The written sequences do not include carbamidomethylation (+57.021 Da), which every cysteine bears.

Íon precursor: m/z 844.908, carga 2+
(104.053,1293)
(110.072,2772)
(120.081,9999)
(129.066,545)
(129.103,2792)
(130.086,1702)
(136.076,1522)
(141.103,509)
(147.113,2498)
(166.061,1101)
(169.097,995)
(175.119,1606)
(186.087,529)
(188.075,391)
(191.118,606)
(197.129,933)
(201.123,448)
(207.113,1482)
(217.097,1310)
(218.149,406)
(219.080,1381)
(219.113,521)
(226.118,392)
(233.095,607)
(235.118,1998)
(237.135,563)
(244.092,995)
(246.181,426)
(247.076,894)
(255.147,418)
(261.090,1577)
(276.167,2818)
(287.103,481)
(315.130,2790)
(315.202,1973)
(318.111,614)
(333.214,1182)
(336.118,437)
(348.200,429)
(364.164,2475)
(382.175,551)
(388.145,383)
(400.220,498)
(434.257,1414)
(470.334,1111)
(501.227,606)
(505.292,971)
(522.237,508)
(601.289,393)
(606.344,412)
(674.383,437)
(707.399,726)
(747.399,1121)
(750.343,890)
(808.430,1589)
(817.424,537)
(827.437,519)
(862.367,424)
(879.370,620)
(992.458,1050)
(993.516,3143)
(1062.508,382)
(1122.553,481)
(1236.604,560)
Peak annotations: y1 = 147.113, y2 = 246.181, y3 = 333.214, y4 = 434.257, y5 = 505.292, y6 = 606.344, y7 = 707.399, y8 = 808.430, y10 = 993.516, y11 = 1122.553, y12 = 1236.604, b3 = 382.175, y1-H2O = 129.103, y1-NH3 = 130.086, y3-H2O = 315.202, b2-H2O = 217.097, b3-H2O = 364.164, a2 = 207.113, internal-AN = 186.087, internal-FA-CO = 191.118, internal-FA = 219.113, internal-NE = 244.092, internal-ANE = 315.130, Imm-F = 120.081
Peptide matches:
1. FSFANEGQTTTATSVK (confident, 99%)
Modifications: none
Elemental formula: C73H113N19O27
Monoisotopic mass: 1687.8053 Da
Matched intensity: 54%
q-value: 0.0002
Species: Neurospora crassa
Precursor neutral mass: 1687.801 Da
Order not shown by the fragments: F1-F3, G7-Q8

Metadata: Material from Neurospora crassa was analysed. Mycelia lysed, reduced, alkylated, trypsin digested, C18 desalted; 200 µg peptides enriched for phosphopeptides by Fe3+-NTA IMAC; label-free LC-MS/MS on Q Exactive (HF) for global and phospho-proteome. Sample conditions: strain: FGSC 2489; genotype: wild type; medium: Vogel's salts, pre-grown on 2% sucrose; treatment: D-galacturonic acid + L-rhamnose; dose: 1 mM each; time: 2 minute. The digest was prepared with trypsin.